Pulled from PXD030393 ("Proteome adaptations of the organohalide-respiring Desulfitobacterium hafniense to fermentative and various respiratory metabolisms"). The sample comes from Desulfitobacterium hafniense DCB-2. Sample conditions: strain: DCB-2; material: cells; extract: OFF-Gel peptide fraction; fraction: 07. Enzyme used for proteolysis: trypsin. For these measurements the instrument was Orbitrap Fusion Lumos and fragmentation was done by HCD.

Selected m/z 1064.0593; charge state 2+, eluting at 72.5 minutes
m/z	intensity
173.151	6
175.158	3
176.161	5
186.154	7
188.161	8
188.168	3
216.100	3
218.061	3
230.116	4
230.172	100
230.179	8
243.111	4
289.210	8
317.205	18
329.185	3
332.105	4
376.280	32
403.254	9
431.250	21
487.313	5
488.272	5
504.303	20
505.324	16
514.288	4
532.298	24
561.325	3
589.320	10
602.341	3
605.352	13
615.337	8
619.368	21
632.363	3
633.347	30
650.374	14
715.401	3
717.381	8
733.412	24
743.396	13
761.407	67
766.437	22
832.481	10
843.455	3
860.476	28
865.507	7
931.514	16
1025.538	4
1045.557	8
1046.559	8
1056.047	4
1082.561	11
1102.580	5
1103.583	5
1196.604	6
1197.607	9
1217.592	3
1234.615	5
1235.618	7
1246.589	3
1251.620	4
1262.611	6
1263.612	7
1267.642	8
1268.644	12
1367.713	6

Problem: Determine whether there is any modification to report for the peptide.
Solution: Yes, it carries a TMT 6/10/11-plex tag on the N-terminus, carbamidomethylation on C10 and a TMT 6/10/11-plex tag on K15.

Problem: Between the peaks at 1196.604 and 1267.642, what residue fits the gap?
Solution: The residue mass of alanine (A) is 71.037, which matches the gap of 71.038.

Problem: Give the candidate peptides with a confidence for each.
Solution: (tmt)-SNTTQVANGC(cam)VFNEK(tmt) (confidence 0.99)

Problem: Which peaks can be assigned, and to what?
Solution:
mz,ion
216.10,internal NT
218.06,internal GC(cam)
230.12,internal TQ
230.17,intact tag
243.11,internal ANG
289.21,a1+
317.21,b1+
329.19,internal TQV
332.11,internal NGC(cam)
376.28,y1+
403.25,a2+
431.25,b2+
487.31,y2-H2O+
504.30,a3+
505.32,y2+
514.29,b3-H2O+
532.30,b3+
602.34,y3-NH3+
605.35,a4+
615.34,b4-H2O+
619.37,y3+
633.35,b4+
733.41,a5+
743.40,b5-H2O+
761.41,b5+
766.44,y4+
832.48,a6+
843.46,b6-NH3+
860.48,b6+
865.51,y5+
931.51,b7+
1025.54,y6+
1045.56,b8+
1046.56,b8+ 13C
1082.56,y7+
1102.58,b9+
1103.58,b9+ 13C
1196.60,y8+
1197.61,y8+ 13C
1234.62,a10+
1235.62,a10+ 13C
1262.61,b10+
1263.61,b10+ 13C
1267.64,y9+
1268.64,y9+ 13C

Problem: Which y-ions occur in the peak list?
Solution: y1, y2, y3, y4, y5, y6, y7, y8 and y9.